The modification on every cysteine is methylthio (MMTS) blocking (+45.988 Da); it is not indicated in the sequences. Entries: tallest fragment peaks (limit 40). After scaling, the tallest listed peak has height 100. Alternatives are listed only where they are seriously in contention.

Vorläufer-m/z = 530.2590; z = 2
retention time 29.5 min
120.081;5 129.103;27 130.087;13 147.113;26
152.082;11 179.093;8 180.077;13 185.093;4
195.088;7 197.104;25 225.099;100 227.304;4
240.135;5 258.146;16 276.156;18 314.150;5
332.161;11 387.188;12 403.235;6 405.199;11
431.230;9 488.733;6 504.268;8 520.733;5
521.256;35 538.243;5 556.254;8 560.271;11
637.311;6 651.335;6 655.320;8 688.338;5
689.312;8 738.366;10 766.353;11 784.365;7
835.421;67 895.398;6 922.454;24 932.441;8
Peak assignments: y1 +K 147.113, y2 +E 276.156, y3 +E 405.199, y4 +V 504.268, y5 +F 651.335, y6 +S 738.366, y7 +P 835.421, y8 +S 922.454, b2 +HS 225.099, b5 +PSF 556.254, b6 +V 655.320, b7 +E 784.365, y1-H2O 129.103, y1-NH3 130.087, y2-H2O 258.146, y3-H2O 387.188, b5-H2O 538.243, b6-H2O 637.311, b7-H2O 766.353, b8-H2O 895.398, a2 197.104, p-H2O 2+ 521.256, int SP 185.093, int PSF-H2O 314.150, int PSF 332.161, int PSFV 431.230, int PSFVE 560.271, int PSFVEE 689.312, immonium F 120.081
Possible peptides:
1. HSPSFVEEK, probability 99%
Modifications: none
Theoretical neutral mass: 1058.5033 Da
Precursor mass error: +0.2 ppm
Stretches of unproven order: none

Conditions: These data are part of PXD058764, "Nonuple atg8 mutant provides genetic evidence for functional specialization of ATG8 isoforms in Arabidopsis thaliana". The analysed material came from Arabidopsis thaliana. The sample: strain: Col-0; material: seedlings, 7-day-old; extract: streptavidin pull-down of biotinylated proteins, on-bead trypsin digest. Proteins were proteolysed with trypsin. Fragmentation: HCD; instrument: Orbitrap Exploris 480.